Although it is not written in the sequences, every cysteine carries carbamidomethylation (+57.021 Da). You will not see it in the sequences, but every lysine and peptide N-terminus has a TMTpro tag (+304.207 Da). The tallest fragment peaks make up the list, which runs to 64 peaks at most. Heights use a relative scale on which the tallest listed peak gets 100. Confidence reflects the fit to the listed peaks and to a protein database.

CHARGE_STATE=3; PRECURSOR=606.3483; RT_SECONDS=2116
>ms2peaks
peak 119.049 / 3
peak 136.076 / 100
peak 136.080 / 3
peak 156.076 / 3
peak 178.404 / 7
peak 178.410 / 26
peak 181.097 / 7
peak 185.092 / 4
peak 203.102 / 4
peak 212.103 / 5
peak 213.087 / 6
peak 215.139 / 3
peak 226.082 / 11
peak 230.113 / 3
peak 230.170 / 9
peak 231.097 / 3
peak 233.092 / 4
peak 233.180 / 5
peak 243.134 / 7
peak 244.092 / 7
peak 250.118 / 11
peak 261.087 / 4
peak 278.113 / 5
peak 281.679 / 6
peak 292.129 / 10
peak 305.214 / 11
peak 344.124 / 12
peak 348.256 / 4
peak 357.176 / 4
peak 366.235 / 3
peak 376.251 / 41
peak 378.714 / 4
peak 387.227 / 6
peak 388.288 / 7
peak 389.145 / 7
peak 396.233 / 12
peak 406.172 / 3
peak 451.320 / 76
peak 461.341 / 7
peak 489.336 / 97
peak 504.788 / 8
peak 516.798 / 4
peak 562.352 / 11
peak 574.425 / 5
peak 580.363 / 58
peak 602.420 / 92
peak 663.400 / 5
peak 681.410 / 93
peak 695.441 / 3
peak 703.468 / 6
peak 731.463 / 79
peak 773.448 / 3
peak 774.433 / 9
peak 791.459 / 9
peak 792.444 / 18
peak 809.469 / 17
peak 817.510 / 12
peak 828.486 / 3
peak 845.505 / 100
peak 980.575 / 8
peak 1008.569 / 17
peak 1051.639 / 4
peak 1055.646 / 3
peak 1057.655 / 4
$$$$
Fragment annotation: {"451.320": "y(1) +K", "580.363": "y(2) +E", "681.410": "y(3) +T", "809.469": "y(4) +Q", "376.251": "b(1) +A", "489.336": "b(2) +I", "602.420": "b(3) +L", "731.463": "b(4) +E", "845.505": "b(5) +N", "1008.569": "b(6) +Y", "562.352": "y(2)-H2O", "281.679": "y(2)-H2O++", "663.400": "y(3)-H2O", "791.459": "y(4)-H2O", "792.444": "y(4)-NH3", "396.233": "y(4)-H2O++", "828.486": "b(5)-NH3", "348.256": "a(1)", "461.341": "a(2)", "574.425": "a(3)", "703.468": "a(4)", "817.510": "a(5)", "980.575": "a(6)", "203.102": "internal TE-CO", "212.103": "internal QT-H2O", "213.087": "internal TE-H2O", "215.139": "internal LE-CO", "226.082": "internal EN-H2O", "230.113": "internal QT", "231.097": "internal TE", "243.134": "internal LE", "244.092": "internal EN", "250.118": "internal NY-CO", "278.113": "internal NY", "292.129": "internal YQ", "357.176": "internal LEN", "406.172": "internal NYQ", "136.076": "immonium Y", "305.214": "intact tag"}
Shortlist:
1) AILENYQTEK (prob. 99%)
PTMs: only the fixed ones
Elemental formula: C69[13C]14H135N15[15N]4O25
Intensity explained: 87%
Cleavages seen: 9 of 9
Protein: Serine--tRNA ligase, cytoplasmic (SARS1, P49591)
Taxon: Homo sapiens

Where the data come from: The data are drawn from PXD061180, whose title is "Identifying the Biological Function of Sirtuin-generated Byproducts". Material from Homo sapiens was analysed. The study asks whether O-acetyl-ADP-ribose, a byproduct of sirtuin deacetylation, and related metabolites bind proteins. HCT116 cell lysates were treated with water or each metabolite, heated over a temperature gradient, and the soluble proteome was quantified in one TMTpro multiplex using a proteome integral solubility (PISA) assay. The runs are basic reversed-phase fractions of that single multiplex. Conditions of this sample: strain: HCT116; material: cell lysate; extract: soluble fraction after 48-58 °C heat gradient; multiplexed treatments: water control, O-acetyl-ADP-ribose, ADP-ribose, nicotinamide, NAD, AMP (1 mM each). Digestion protease: trypsin. Which instrument and fragmentation? Orbitrap Fusion Lumos and HCD.